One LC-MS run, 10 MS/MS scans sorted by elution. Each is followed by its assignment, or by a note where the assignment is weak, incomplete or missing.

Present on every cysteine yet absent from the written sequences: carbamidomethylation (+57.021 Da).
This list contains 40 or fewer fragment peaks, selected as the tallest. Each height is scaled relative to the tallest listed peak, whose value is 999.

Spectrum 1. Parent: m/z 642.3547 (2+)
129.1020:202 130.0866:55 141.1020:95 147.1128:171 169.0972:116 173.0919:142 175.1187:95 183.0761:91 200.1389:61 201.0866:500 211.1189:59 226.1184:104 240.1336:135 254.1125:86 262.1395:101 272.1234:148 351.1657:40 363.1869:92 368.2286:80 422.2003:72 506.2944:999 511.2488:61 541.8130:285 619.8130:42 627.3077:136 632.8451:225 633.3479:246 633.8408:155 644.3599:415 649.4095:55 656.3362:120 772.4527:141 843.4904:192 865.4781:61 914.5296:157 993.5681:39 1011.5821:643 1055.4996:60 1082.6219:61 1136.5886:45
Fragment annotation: 129.1020 y1-H2O, 130.0866 y1-NH3, 147.1128 y1, 173.0919 a2, 183.0761 b2-H2O, 201.0866 b2, 240.1336 int PAA, 262.1395 y2, 351.1657 b4-H2O, 422.2003 b5-H2O, 511.2488 b6, 633.3479 precursor-H2O++, 633.8408 precursor-NH3++
Proposed peptide: AEPAAAREILDK (confidence 55%); else something unlisted (confidence 45%)

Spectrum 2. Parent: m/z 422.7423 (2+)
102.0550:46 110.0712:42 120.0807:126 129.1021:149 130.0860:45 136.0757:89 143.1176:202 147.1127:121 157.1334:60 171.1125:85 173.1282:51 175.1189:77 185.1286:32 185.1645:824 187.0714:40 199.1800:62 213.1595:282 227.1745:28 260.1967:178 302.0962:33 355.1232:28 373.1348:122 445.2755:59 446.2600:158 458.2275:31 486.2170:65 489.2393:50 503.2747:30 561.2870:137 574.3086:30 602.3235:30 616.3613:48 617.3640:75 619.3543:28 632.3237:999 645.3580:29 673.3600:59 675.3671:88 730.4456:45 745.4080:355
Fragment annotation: 102.0550 imm. E, 129.1021 y1-H2O, 130.0860 y1-NH3, 147.1127 y1, 157.1334 int LA-CO, 185.1286 int LA, 185.1645 a2, 187.0714 int AD, 213.1595 b2, 260.1967 y2, 302.0962 int DGE, 373.1348 int ADGE, 446.2600 y4, 561.2870 y5, 632.3237 y6, 745.4080 y7
Proposed peptide: VLADGEIK (confidence 65%); else VLADGELK (confidence 30%)

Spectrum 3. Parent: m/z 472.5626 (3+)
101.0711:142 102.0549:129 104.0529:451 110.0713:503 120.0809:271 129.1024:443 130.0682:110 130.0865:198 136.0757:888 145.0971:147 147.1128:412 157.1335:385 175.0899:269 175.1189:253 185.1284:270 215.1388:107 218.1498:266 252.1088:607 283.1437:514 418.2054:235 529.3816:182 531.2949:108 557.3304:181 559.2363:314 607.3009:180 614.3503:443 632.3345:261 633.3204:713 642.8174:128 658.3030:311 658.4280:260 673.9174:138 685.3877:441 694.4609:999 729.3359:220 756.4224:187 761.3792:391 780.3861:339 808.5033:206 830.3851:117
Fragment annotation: 104.0529 imm. M, 110.0713 imm. H, 129.1024 y1-H2O, 130.0865 y1-NH3, 147.1128 y1, 175.0899 a2, 218.1498 y2, 607.3009 y12++, 642.8174 y13++
Proposed peptide: MASGAGHDTAWIAK (confidence 90%)
Modified residues: none; Mass error: -0.3 ppm; Explained intensity: 22%
Likely interfering peptide: DKDAEVAAGPEIAK [z=3] - 557.3304 y5, 559.2363 b5, 614.3503 y6, 658.3030 b6, 685.3877 y7, 756.4224 y8

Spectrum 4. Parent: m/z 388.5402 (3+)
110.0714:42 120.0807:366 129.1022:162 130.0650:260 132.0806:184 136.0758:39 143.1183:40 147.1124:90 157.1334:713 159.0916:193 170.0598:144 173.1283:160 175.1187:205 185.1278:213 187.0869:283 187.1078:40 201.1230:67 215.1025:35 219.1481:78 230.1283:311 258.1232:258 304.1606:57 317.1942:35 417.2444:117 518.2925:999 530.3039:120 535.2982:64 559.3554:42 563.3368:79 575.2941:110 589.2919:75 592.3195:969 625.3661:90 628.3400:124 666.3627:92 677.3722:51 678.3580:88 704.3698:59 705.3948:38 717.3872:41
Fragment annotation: 120.0807 imm. F, 175.1187 y1, 304.1606 y2, 589.2919 y5, 628.3400 b6-H2O, 717.3872 y6
Proposed peptide: FDALKADVER (confidence 70%); else something unlisted (confidence 30%)

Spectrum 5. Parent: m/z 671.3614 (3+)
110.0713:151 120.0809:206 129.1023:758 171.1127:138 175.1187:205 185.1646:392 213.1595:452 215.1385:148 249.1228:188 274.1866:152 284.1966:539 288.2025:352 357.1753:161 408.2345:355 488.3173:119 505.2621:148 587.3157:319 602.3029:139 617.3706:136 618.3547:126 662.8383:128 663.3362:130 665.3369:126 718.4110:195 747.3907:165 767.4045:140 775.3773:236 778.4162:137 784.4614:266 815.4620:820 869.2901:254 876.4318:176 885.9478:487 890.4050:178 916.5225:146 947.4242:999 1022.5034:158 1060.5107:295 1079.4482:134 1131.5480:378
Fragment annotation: 175.1187 y1, 288.2025 y2, 602.3029 y10++, 885.9478 y15++
Proposed peptide: KLPLLEDIRDESAEDIR (confidence 85%); else something unlisted (confidence 15%)
Modified residues: none; Mass error: +1.9 ppm; Explained intensity: 11%
Likely interfering peptide: VLAIGDGMPTDVR [z=2] - 213.1595 b2, 274.1866 y2, 284.1966 b3, 587.3157 y5, 775.3773 y7, 890.4050 y8, 947.4242 y9, 1060.5107 y10, 1131.5480 y11

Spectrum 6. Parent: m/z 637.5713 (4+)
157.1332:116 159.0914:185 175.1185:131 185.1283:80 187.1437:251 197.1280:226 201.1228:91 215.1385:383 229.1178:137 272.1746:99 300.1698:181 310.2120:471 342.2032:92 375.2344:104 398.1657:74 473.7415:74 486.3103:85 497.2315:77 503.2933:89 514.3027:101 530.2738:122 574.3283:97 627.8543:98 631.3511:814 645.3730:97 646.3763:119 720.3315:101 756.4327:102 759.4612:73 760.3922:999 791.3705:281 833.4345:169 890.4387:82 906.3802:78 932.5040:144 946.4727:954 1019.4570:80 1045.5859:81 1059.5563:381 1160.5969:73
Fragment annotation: none made
Proposed peptide: no confident match
Part of the spectrum fits: LTLWEGAQSIR [z=2] - 175.1185 y1, 215.1385 b2, 375.2344 y3, 503.2933 y4, 514.3027 b4, 574.3283 y5, 631.3511 y6, 760.3922 y7, 946.4727 y8, 1059.5563 y9

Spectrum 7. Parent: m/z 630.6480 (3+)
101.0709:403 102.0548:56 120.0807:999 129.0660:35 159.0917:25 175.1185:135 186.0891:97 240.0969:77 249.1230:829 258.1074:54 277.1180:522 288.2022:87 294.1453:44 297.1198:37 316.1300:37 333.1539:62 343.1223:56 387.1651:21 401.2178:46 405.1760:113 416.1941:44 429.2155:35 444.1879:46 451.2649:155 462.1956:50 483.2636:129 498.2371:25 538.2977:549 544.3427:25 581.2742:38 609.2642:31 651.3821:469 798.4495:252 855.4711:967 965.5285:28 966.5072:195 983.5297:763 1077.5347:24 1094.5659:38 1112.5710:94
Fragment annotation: none made
Proposed peptide: no confident match
Part of the spectrum fits: FEQGFLSYLR [z=2] - 175.1185 y1, 277.1180 b2, 288.2022 y2, 405.1760 b3, 451.2649 y3, 462.1956 b4, 538.2977 y4, 609.2642 b5, 651.3821 y5, 798.4495 y6, 855.4711 y7, 983.5297 y8, 1112.5710 y9

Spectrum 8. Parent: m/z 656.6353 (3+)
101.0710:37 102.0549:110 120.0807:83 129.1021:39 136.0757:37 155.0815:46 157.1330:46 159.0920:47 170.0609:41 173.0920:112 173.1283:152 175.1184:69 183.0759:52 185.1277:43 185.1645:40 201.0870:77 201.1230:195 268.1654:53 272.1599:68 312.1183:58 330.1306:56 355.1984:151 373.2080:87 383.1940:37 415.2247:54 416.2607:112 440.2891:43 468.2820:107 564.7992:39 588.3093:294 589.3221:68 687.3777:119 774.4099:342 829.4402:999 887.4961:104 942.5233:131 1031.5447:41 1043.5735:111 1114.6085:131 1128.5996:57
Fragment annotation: none made
Proposed peptide: no reliable match

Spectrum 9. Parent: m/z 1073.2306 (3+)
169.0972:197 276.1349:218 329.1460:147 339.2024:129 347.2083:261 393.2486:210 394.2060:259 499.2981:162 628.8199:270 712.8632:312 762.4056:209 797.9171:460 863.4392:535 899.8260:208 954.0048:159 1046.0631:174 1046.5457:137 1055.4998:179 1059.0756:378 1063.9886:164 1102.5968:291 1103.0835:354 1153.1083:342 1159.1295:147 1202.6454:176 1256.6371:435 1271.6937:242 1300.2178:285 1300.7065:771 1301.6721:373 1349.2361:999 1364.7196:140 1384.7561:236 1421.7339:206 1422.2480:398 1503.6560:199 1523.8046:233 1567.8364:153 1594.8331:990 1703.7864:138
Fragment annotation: none made
Proposed peptide: unknown

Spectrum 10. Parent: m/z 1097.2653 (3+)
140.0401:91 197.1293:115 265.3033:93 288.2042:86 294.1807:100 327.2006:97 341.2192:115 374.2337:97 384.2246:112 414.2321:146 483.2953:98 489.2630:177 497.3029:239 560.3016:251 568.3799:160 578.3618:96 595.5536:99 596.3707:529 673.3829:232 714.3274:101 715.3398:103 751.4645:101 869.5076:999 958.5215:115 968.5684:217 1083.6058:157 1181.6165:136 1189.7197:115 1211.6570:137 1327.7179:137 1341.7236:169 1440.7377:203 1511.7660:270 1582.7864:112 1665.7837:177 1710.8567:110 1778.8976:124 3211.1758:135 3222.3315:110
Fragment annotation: none made
Proposed peptide: unassigned
Part of the spectrum fits: IVAGVGVPQLAAIMSAVQAANDQDVPVIADGGIK [z=3] - 341.2192 b4, 489.2630 y5, 560.3016 y6, 673.3829 y7, 869.5076 y9, 1083.6058 y11, 1211.6570 y12, 1440.7377 y14, 1511.7660 y15, 1710.8567 y17

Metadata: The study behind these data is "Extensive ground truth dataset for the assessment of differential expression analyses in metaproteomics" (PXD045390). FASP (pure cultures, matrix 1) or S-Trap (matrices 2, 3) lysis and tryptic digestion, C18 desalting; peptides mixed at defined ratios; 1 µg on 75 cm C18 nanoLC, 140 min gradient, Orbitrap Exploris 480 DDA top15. Proteins were cut into peptides with trypsin. Setup: Orbitrap Exploris 480, HCD.